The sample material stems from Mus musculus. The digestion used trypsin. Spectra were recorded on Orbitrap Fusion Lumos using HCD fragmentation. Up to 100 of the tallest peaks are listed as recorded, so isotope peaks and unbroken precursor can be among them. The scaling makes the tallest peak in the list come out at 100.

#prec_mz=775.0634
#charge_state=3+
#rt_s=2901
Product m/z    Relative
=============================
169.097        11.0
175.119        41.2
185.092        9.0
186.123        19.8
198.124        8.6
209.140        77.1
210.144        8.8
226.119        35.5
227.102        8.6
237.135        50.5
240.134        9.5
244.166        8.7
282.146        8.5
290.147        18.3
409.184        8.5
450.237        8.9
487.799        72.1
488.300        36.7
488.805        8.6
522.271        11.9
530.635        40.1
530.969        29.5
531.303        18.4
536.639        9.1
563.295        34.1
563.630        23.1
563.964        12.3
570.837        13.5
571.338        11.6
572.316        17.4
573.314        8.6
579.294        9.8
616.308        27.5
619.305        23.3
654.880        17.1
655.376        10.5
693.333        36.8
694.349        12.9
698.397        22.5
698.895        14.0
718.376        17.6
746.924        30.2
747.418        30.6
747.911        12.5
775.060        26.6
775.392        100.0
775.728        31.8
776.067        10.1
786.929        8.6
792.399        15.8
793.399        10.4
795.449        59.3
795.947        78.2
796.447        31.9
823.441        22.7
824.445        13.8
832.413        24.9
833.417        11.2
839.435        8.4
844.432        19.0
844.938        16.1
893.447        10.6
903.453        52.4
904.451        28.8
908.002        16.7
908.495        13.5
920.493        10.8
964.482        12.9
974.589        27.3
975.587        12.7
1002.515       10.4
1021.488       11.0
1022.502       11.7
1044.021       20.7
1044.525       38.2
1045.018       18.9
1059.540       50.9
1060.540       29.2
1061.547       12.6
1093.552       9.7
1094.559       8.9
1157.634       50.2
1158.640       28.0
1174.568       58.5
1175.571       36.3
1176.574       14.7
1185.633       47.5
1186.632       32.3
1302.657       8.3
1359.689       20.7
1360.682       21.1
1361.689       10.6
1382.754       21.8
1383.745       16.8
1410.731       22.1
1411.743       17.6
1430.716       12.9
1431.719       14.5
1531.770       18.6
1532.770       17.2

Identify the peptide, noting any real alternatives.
{"HVGDLGNVTAGKDGVANVSIEDR": "firm, 99%"}

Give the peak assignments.
175.119 = y1+; 209.140 = a2+; 210.144 = a2+ isotope; 237.135 = b2+; 290.147 = y2+; 409.184 = b4+; 522.271 = b5+; 579.294 = b6+; 619.305 = y5+; 693.333 = b7+; 718.376 = y6+; 775.060 = precursor+++; 792.399 = b8+; 793.399 = b8+ isotope; 832.413 = y7+; 833.417 = y7+ isotope; 844.432 = b18-NH3++; 844.938 = b18-NH3++ isotope; 893.447 = b9+; 903.453 = y8+; 904.451 = y8+ isotope; 964.482 = b10+; 1002.515 = y9+; 1044.021 = y21++; 1044.525 = y21++ isotope; 1059.540 = y10+; 1060.540 = y10+ isotope; 1061.547 = y10+ 2nd isotope; 1093.552 = y22++; 1174.568 = y11+; 1175.571 = y11+ isotope; 1176.574 = y11+ 2nd isotope; 1302.657 = y12+; 1359.689 = y13+; 1360.682 = y13+ isotope; 1361.689 = y13+ 2nd isotope; 1430.716 = y14+; 1431.719 = y14+ isotope; 1531.770 = y15+; 1532.770 = y15+ isotope